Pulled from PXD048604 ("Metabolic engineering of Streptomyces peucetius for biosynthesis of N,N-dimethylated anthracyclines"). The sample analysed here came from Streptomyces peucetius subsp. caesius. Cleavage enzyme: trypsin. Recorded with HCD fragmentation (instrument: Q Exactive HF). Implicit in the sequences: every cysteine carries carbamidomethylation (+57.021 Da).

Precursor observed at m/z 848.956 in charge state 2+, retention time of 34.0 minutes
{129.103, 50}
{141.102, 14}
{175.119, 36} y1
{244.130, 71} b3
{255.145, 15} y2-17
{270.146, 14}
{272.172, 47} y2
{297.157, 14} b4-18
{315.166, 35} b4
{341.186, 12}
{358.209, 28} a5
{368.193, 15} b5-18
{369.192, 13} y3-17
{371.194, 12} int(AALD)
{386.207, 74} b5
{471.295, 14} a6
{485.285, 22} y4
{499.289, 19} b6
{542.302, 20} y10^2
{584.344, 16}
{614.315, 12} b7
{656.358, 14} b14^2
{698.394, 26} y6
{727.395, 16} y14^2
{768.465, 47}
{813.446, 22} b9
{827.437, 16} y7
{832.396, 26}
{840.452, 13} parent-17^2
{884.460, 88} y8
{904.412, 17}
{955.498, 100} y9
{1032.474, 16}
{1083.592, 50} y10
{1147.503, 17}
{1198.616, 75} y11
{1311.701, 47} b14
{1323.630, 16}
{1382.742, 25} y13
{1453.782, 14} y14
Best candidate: SGVAALDKAGENVVNPR (secure, 99%)
Modifications: none
Calculated mass: 1695.8904 Da
Bond coverage: 13 of 16
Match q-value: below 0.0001